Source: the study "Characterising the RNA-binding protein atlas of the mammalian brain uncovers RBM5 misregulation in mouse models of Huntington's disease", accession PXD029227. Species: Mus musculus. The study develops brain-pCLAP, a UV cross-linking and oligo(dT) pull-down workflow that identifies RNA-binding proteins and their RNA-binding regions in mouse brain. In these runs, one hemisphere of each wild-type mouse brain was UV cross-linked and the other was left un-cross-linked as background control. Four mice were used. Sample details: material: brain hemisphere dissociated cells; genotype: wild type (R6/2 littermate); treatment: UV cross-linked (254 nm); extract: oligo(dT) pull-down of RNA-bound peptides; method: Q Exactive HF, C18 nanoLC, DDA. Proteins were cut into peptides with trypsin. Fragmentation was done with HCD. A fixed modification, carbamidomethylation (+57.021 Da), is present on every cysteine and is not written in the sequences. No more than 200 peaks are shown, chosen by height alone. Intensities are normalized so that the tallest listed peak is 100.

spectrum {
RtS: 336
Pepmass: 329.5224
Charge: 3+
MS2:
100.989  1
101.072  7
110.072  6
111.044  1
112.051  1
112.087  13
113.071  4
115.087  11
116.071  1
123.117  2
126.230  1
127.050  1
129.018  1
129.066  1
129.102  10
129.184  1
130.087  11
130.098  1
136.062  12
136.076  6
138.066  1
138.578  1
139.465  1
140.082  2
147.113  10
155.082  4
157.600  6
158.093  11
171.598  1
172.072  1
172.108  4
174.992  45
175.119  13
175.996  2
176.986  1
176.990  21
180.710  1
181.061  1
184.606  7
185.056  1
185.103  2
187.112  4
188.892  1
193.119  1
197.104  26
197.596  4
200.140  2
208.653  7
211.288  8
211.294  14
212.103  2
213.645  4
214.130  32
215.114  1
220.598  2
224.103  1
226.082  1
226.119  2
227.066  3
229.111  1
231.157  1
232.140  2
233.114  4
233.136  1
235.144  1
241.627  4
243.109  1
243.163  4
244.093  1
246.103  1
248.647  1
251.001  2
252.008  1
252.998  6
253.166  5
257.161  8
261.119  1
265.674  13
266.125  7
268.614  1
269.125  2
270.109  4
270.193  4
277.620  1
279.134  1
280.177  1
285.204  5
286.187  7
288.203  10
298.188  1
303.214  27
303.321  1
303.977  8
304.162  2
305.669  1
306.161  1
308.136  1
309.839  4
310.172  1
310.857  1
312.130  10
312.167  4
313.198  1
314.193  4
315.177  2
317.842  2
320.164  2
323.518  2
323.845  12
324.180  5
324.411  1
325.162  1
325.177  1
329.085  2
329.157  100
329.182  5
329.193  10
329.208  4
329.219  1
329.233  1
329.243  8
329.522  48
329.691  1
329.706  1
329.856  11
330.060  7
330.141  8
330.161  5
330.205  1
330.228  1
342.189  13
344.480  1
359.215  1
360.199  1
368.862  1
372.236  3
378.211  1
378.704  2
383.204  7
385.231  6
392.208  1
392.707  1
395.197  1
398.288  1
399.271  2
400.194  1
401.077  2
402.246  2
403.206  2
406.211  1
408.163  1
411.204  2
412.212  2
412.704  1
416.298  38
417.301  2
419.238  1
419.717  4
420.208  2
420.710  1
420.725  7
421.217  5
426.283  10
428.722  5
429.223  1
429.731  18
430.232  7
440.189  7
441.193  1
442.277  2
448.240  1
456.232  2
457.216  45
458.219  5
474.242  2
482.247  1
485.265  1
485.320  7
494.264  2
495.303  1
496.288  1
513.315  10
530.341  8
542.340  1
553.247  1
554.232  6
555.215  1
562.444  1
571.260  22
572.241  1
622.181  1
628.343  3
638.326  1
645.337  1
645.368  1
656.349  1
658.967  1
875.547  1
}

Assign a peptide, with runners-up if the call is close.
GRQDNIRK
How sure: 99%
Close rivals: none

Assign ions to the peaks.
147.113 (y1); 303.214 (y2); 416.298 (y3); 208.653 (y3 2+); 530.341 (y4); 265.674 (y4 2+); 645.368 (y5); 214.130 (b2); 342.189 (b3); 171.598 (b3 2+); 457.216 (b4); 229.111 (b4 2+); 571.260 (b5); 420.725 (b7 2+); 129.102 (y1-H2O); 130.087 (y1-NH3); 285.204 (y2-H2O); 286.187 (y2-NH3); 398.288 (y3-H2O); 399.271 (y3-NH3); 200.140 (y3-NH3 2+); 513.315 (y4-NH3); 257.161 (y4-NH3 2+); 628.343 (y5-NH3); 378.211 (y6-H2O 2+); 378.704 (y6-NH3 2+); 197.104 (b2-NH3); 325.162 (b3-NH3); 440.189 (b4-NH3); 220.598 (b4-NH3 2+); 553.247 (b5-H2O); 554.232 (b5-NH3); 277.620 (b5-NH3 2+); 412.212 (b7-NH3 2+); 314.193 (a3); 429.223 (a4); 323.518 (precursor-H2O 3+); 323.845 (precursor-NH3 3+); 329.522 (precursor 3+); 244.093 (int. QD); 270.193 (int. IR); 400.194 (int. RQD); 101.072 (immonium Q); 112.087 (immonium R-NH3); 324.180 (precursor-NH3 3+ isotope); 329.856 (precursor 3+ isotope); 417.301 (y3 isotope); 441.193 (b4-NH3 isotope); 458.219 (b4 isotope)

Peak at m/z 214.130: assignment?
The peak at m/z 214.130 is assigned to b2, which represents the first 2 residues (GR), charge 1+.

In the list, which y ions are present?
y1, y2, y3, y4 and y5.

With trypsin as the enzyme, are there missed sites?
2 (after R2 and R7).